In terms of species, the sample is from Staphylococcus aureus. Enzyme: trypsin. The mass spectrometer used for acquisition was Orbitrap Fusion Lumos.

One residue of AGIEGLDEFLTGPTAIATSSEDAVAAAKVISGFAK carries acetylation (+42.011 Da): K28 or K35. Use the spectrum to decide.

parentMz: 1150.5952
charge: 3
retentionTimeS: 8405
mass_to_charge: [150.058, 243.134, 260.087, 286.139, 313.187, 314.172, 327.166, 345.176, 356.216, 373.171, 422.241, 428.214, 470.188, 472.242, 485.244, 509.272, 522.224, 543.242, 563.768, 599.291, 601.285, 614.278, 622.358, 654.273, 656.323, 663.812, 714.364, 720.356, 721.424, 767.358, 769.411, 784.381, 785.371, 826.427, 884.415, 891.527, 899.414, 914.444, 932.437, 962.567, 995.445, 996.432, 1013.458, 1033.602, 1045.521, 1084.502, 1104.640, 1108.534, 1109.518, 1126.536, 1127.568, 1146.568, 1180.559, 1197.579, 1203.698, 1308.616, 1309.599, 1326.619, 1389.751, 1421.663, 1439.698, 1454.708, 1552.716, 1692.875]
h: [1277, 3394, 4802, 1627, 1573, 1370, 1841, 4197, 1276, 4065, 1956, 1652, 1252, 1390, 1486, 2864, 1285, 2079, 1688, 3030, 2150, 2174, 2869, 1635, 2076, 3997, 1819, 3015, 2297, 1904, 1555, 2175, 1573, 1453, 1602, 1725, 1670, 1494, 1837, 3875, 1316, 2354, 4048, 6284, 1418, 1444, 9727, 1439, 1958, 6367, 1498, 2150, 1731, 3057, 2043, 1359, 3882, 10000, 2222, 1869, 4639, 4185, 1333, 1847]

The modification lies on K28, hence AGIEGLDEFLTGPTAIATSSEDAVAAAK(+42.01)VISGFAK. It is K28, and not K35, that fits y5 at 509.272, y6 at 622.358 and y7 at 721.424.

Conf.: 90%
Assigned peaks: 286.139 is internal GLD, 313.187 is internal AAK(+42.01), 327.166 is internal GPTA, 422.241 is y4, 428.214 is b5, 509.272 is y5, 622.358 is y6, 656.323 is b7, 721.424 is y7, 767.358 is b8-18, 785.371 is b8, 891.527 is y8, 932.437 is b9, 962.567 is y9, 1033.602 is y10, 1045.521 is b10, 1104.640 is y11, 1146.568 is b11, 1203.698 is y12, 1454.708 is b15-18, 1692.875 is y17